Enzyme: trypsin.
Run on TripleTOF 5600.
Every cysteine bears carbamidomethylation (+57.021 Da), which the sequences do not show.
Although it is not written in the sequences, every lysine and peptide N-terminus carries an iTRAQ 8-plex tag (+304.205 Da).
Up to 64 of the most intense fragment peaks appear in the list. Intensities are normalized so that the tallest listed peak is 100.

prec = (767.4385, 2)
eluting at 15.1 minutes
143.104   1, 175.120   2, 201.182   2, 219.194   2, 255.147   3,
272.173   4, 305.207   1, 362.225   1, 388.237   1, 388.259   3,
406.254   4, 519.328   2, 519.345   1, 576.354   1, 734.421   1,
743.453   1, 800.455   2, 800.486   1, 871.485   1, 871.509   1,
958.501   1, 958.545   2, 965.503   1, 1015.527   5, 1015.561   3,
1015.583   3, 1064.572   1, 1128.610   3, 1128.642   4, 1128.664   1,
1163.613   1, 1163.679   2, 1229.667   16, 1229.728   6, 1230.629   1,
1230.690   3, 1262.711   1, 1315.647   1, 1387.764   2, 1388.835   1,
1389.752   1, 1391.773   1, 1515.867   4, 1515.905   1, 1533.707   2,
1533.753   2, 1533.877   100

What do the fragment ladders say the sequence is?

Converting the precursor at m/z 767.4385 (2+) to neutral mass gives 1532.862 Da.

y series, C-terminal end first, starting from the mass of water plus a proton (19.018):
y1 175.120: +156.102 = R
y2 272.173: +97.053 = P
y ion 743.453: +471.280 = residues left unassigned
y ion 800.455: +57.002 = G
y ion 871.509: +71.054 = A
y ion 958.545: +87.036 = S
y ion 1015.561: +57.016 = G
y ion 1128.642: +113.081 = L/I
MH+ minus the last y ion: 405.23 = T with the terminal +304.21

b ions: N-terminus first, starting mass one proton (1.007):
b1 406.254: +405.247 = T with the terminal +304.21
b2 519.345: +113.091 = L/I
b ion 734.421: +215.076 = a gap that fits N + T, or Q + S (order open)
b ion 965.503: +231.082 = a gap that fits A + C(+57.02) (order open)
b ion 1064.572: +99.069 = V
b ion 1262.711: +198.139 = possibly V + V
(MH+ - H2O) less the final b ion: 253.15 = a gap that fits P + R (order open)

b 965.503 plus y 743.453 differs from the neutral mass plus two protons by 174.08 = possibly S + S

The steps fix TLGSAG<174.08>V<198.139>PR, where a mass stands for residues that they leave open. Leu and Ile weigh the same, so both are written L.

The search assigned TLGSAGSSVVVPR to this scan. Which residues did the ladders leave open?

The gap of 174.08 is SS, calculated 174.064.
The gap of 198.139 is VV, calculated 198.137.
Peptide mass: 1532.883 Da (calculated).

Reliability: 0.99
Fragment annotation: y_1 at 175.120; y_2-NH3 at 255.147; y_2 at 272.173; b_1 at 406.254; b_2 at 519.345; b_5 at 734.421; y_7 at 743.453; y_8 at 800.455; y_9 at 871.509; y_10 at 958.545; b_8 at 965.503; y_11 at 1015.561; b_9 at 1064.572; y_12 at 1128.642; b_10 at 1163.679; b_11 at 1262.711